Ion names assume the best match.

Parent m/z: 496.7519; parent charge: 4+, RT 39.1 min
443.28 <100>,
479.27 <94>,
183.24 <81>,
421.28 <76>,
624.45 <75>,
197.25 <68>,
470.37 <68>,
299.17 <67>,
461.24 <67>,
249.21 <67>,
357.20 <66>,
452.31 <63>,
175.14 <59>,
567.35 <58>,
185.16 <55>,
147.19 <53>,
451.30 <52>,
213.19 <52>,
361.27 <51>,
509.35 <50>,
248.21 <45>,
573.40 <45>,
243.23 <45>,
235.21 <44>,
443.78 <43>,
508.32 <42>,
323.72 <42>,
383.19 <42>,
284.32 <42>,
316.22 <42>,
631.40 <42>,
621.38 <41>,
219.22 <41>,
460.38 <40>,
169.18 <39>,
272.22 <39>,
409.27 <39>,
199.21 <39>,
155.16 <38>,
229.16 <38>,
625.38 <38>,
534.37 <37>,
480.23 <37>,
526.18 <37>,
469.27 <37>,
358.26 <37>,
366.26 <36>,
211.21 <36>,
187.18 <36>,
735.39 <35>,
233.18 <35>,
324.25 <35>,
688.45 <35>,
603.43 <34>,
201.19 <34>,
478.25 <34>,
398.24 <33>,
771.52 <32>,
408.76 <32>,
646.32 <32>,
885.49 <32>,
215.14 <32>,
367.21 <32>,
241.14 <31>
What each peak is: y3 (421.28) | b8 2+ (452.31) | y1 (175.14) | y5 (631.40) | y4 (534.37) | y6 (688.45) | b5 (646.32)
Putative peptide: HEHNQIGSFVFGPIVM[Oxidation]R
ID confidence: 99%
Other possibilities: none
Modifications: oxidation on M16
Calculated mass: 1982.9785 Da
Error: -0.0 ppm
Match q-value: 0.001
From protein: Pentatricopeptide repeat-containing protein 2, mitochondrial (LOC552071, A0A7M7GLW3)
Residues: 110-126
Protein's organism: Apis mellifera
Measured neutral mass: 1982.978 Da
Order not shown by the fragments: H1-Q5, I6-S8, F9-F11, V15-M16

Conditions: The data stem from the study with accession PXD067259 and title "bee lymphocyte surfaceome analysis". The material is from Apis mellifera. Enzyme: trypsin. Mass spectrometer: Orbitrap Exploris 240. Fragmentation method: HCD. Low-resolution MS/MS; allow 0.5 m/z on fragment masses.